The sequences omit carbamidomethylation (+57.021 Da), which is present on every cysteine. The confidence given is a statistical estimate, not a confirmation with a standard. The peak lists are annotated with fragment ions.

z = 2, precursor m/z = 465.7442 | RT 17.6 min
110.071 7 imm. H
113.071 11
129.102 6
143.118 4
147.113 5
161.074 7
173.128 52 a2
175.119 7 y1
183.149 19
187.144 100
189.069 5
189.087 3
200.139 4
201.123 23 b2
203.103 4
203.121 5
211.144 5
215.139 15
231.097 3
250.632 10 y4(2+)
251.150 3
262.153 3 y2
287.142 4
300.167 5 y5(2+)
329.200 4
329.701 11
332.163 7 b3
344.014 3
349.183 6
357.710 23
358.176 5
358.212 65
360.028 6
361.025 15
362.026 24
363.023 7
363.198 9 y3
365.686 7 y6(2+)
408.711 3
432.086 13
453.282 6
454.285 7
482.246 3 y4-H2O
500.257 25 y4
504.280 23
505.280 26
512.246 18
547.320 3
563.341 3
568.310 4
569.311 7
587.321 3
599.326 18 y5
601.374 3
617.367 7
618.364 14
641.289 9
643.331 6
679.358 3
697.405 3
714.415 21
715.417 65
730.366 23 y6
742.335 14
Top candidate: SLMVHTSR (confidence 99%)
Modifications: none; Elemental formula: C38H67N13O12S; Theoretical neutral mass: 929.4753 Da; Precursor mass error: -1.5 ppm; Matched intensity: 24%; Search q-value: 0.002; Protein: 60s ribosomal protein l3 (A0A0F7SSD0); Position in protein: 342-349; Taxon: Phaffia rhodozyma; Precursor neutral mass: 929.474 Da
Likely co-fragmented peptide: GMTEYSSR, charge 2, m/z 465.70; its peaks: 189.069 [b2]; 349.183 [y3]; 512.246 [y4]; 641.289 [y5]; 742.335 [y6]

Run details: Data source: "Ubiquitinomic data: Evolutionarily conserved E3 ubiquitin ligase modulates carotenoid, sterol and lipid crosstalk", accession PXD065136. The specimen is from Phaffia rhodozyma. Recorded for this sample: strain: CBS 6938; genotype: wild type; material: cells; time: 12 h culture; extract: K-ε-GG ubiquitin remnant peptide enrichment. Digestion protease: trypsin. The instrument was Q Exactive HF-X, and the fragmentation method was HCD.